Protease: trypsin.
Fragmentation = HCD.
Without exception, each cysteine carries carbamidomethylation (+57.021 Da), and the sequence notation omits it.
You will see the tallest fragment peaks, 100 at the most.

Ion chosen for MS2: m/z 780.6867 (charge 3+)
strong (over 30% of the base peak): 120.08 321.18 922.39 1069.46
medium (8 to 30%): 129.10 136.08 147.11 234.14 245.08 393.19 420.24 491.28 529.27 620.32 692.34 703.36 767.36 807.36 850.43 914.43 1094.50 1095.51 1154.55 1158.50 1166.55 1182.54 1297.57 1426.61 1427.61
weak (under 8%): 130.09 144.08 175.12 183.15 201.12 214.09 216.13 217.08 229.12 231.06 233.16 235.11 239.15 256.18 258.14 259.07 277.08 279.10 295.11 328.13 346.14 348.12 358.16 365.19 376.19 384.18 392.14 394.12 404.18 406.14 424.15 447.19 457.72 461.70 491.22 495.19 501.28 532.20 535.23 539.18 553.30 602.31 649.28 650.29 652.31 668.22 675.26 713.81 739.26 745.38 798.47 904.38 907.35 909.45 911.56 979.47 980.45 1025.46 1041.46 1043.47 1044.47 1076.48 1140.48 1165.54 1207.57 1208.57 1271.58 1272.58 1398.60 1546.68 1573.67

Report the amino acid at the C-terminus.
Lysine, K.

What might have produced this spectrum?
VRGSEYDDFLDEFM[+15.9949]EAVSSK - 99%

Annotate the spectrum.
  120.08 b2-NH3^2
  129.10 y1-H2O
  130.09 y1-NH3
  136.08 imm Y
  147.11 y1
  201.12 LD-CO internal
  216.13 y2-H2O
  217.08 SE internal
  229.12 LD internal
  231.06 DD internal
  234.14 y2
  239.15 b2-NH3
  245.08 DE internal
  256.18 b2
  258.14 AVS internal
  259.07 M[+15.9949]E-H2O internal
  277.08 M[+15.9949]E internal
  279.10 YD internal
  295.11 FM[+15.9949] internal
  321.18 y3
  348.12 M[+15.9949]EA internal
  358.16 LDE internal
  376.19 DFL internal
  384.18 y7^2
  392.14 DEF internal
  394.12 YDD internal
  404.18 b7^2
  406.14 EFM[+15.9949]-H2O internal
  420.24 y4
  424.15 EFM[+15.9949] internal
  447.19 M[+15.9949]EAV internal
  457.72 y8^2
  461.70 b8^2
  491.28 y5
  495.19 FM[+15.9949]EA internal
  501.28 a5
  529.27 b5
  535.23 b9^2
  539.18 DEFM[+15.9949] internal
  602.31 y6-H2O
  620.32 y6
  649.28 b11^2
  692.34 b6
  703.36 y7-CH4SO
  713.81 b12^2
  767.36 y7
  807.36 b7
  850.43 y8-CH4SO
  904.38 b8-H2O
  914.43 y8
  922.39 b8
  979.47 y9-CH4SO
  1025.46 y9-H2O
  1041.46 a9
  1043.47 y9
  1044.47 y9 13C
  1069.46 b9
  1094.50 y10-CH4SO
  1095.51 y10-CH4SO 13C
  1140.48 y10-H2O
  1154.55 a10
  1158.50 y10
  1182.54 b10
  1271.58 y11
  1272.58 y11 13C
  1297.57 b11
  1426.61 b12
  1427.61 b12 13C
  1573.67 b13

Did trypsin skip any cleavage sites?
Yes: after R2 (1 in all).

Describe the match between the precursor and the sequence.
theoretical_mz=780.6827; error=+5.1 ppm.

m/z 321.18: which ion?
That's y3 at m/z 321.18, in other words the last 3 residues (SSK), charge 1+.

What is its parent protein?
NADP-dependent malic enzyme (ME1, P48163), residues 216 to 235.